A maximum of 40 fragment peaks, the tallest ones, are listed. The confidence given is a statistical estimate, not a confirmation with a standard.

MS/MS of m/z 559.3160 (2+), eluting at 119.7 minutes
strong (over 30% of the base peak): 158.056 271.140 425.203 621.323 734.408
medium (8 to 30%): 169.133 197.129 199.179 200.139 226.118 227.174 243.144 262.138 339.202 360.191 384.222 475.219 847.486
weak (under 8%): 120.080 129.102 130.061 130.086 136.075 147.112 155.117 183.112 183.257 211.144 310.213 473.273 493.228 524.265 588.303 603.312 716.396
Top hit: [+43.0058]-NIILPVYDK - 90%
Precursor error: -0.4 ppm
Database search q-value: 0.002
Neutral mass: 1116.617 Da
Matched peaks: 621.323 is y5, 158.056 is b1, 734.408 is y6, 271.140 is b2, 425.203 is y3, 847.486 is y7, 197.129 is internal PV, 475.219 is internal PVYD, 243.144 is a2, 169.133 is internal PV-CO, 384.222 is b3, 199.179 is internal II-CO, 262.138 is y2, 227.174 is internal II, 360.191 is internal PVY, 147.112 is y1, 129.102 is y1-H2O, 130.061 is a1, 603.312 is y5-H2O, 473.273 is internal LPVY, 524.265 is y4, 310.213 is internal LPV, 716.396 is y6-H2O, 211.144 is internal LP, 136.075 is imm(Y), 130.086 is y1-NH3

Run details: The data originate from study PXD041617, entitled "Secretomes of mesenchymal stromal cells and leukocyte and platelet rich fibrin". Sample origin: Homo sapiens. Sample details: material: L-PRF conditioned medium; extract: conditioned medium, 3 kDa ultrafiltration. For digestion, trypsin was used. Fragmentation was carried out by HCD, with LTQ Orbitrap Elite as the instrument.